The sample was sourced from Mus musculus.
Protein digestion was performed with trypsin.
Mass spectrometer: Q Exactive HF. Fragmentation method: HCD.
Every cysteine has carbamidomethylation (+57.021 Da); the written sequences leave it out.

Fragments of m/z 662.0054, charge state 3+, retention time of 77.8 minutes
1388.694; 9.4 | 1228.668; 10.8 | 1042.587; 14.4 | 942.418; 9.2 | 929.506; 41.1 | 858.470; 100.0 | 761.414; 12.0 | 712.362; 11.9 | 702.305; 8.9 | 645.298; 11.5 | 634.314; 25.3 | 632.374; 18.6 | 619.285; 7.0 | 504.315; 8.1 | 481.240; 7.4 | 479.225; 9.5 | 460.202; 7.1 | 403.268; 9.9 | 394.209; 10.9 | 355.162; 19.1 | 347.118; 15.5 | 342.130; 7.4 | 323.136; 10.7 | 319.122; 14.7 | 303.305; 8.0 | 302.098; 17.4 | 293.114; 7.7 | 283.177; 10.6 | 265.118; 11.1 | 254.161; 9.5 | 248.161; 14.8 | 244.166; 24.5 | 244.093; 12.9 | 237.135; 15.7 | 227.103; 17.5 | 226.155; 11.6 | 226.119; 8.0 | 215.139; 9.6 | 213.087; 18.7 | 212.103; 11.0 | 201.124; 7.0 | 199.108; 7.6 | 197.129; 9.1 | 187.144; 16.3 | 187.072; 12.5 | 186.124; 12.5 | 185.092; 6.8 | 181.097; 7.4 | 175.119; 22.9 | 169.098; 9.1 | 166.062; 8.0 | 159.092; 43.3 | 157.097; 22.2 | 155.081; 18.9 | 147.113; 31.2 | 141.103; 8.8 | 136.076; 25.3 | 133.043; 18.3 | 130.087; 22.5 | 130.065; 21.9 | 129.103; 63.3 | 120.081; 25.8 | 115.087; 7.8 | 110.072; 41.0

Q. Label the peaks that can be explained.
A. a2 at 129.10, y1-NH3 at 130.09, imm. C(cam) at 133.04, y1 at 147.11, b2 at 157.10, imm. W at 159.09, internal GPG at 212.10, internal GEG at 244.09, internal PEQ at 355.16, y4 at 403.27, internal CWL at 460.20, b6-H2O at 479.23, y5 at 504.32, y6 at 632.37, y7 at 761.41, y8 at 858.47, y9 at 929.51, b9 at 942.42, y10 at 1042.59, y11 at 1228.67, y12 at 1388.69

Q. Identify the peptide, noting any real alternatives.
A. VGEGPGVCWLAPEQTAGKK 0.99